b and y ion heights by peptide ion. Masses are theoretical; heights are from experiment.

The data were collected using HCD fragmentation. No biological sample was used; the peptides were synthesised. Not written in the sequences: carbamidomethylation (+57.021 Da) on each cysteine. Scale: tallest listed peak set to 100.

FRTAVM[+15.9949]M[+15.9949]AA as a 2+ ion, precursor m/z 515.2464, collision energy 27
[
- 161.092 (15) [y2]
- 304.177 (6) [b2]
- 308.127 (15) [y3]
- 361.686 (76) [b6 2+]
- 435.204 (100) [b7 2+]
- 455.163 (14) [y4]
- 470.723 (28) [b8 2+]
- 476.262 (6) [b4]
- 554.231 (2) [y5]
- 575.330 (36) [b5]
- 722.365 (56) [b6]
- 726.316 (3) [y7]
- 869.401 (27) [b7]
- 940.438 (3) [b8]
]

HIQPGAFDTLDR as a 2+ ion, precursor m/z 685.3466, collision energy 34
[
- 175.119 (33) [y1]
- 251.150 (55) [b2]
- 290.146 (2) [y2]
- 379.209 (9) [b3]
- 496.246 (7) [y9 2+]
- 504.278 (28) [y4]
- 619.305 (4) [y5]
- 751.389 (4) [b7]
- 766.373 (13) [y6]
- 894.432 (21) [y8]
- 991.484 (100) [y9]
- 1119.543 (40) [y10]
- 1232.627 (15) [y11]
]

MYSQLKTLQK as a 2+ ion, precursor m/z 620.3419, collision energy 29
[
- 147.113 (29) [y1]
- 275.171 (10) [y2]
- 295.111 (48) [b2]
- 382.143 (13) [b3]
- 388.255 (6) [y3]
- 429.774 (6) [y7 2+]
- 473.290 (68) [y8 2+]
- 489.303 (26) [y4]
- 510.202 (6) [b4]
- 554.822 (52) [y9 2+]
- 617.398 (32) [y5]
- 623.286 (10) [b5]
- 730.482 (32) [y6]
- 852.428 (6) [b7]
- 858.541 (16) [y7]
- 945.573 (100) [y8]
- 965.512 (10) [b8]
- 1093.571 (13) [b9]
- 1108.636 (23) [y9]
]

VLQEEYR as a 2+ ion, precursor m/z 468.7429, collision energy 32
[
- 175.119 (17) [y1]
- 213.160 (16) [b2]
- 338.182 (26) [y2]
- 341.218 (4) [b3]
- 362.667 (4) [y5 2+]
- 419.209 (6) [y6 2+]
- 467.225 (17) [y3]
- 596.267 (44) [y4]
- 724.326 (100) [y5]
- 837.410 (23) [y6]
]

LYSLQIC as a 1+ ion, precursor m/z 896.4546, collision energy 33
[
- 179.048 (93) [y1]
- 277.155 (67) [b2]
- 292.133 (67) [y2]
- 364.187 (100) [b3]
- 420.191 (15) [y3]
- 477.271 (19) [b4]
- 605.329 (26) [b5]
- 718.413 (9) [b6]
]

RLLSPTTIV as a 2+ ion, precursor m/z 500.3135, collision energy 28
[
- 118.086 (10) [y1]
- 231.170 (17) [y2]
- 270.192 (2) [b2]
- 334.708 (1) [b6 2+]
- 383.277 (4) [b3]
- 385.232 (1) [b7 2+]
- 433.266 (2) [y4]
- 470.309 (14) [b4]
- 530.318 (1) [y5]
- 668.409 (13) [b6]
- 769.457 (100) [b7]
- 882.541 (20) [b8]
]

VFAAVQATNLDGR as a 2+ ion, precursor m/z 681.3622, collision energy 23
[
- 175.119 (3) [y1]
- 232.140 (11) [y2]
- 247.144 (31) [b2]
- 318.181 (36) [b3]
- 347.167 (11) [y3]
- 389.218 (47) [b4]
- 437.723 (4) [y8 2+]
- 487.257 (8) [y9 2+]
- 488.287 (39) [b5]
- 522.775 (4) [y10 2+]
- 558.294 (18) [y11 2+]
- 574.294 (16) [y5]
- 616.345 (17) [b6]
- 631.828 (10) [y12 2+]
- 675.342 (42) [y6]
- 687.382 (13) [b7]
- 746.379 (64) [y7]
- 788.430 (3) [b8]
- 874.438 (100) [y8]
- 973.506 (44) [y9]
- 1015.557 (5) [b10]
- 1044.543 (31) [y10]
- 1115.580 (40) [y11]
- 1130.584 (4) [b11]
]

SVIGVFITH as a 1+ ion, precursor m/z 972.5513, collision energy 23
[
- 156.077 (21) [y1]
- 257.124 (46) [y2]
- 370.208 (63) [y3]
- 456.282 (38) [b5]
- 517.277 (99) [y4]
- 603.350 (78) [b6]
- 616.345 (12) [y5]
- 673.367 (61) [y6]
- 716.434 (93) [b7]
- 786.451 (55) [y7]
- 817.482 (100) [b8]
]

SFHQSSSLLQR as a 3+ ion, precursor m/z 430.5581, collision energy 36
[
- 175.119 (59) [y1]
- 208.634 (2) [y3 2+]
- 303.178 (55) [y2]
- 372.167 (33) [b3]
- 416.262 (100) [y3]
- 500.225 (19) [b4]
- 529.346 (24) [y4]
- 587.257 (7) [b5]
- 616.378 (20) [y5]
- 703.410 (4) [y6]
]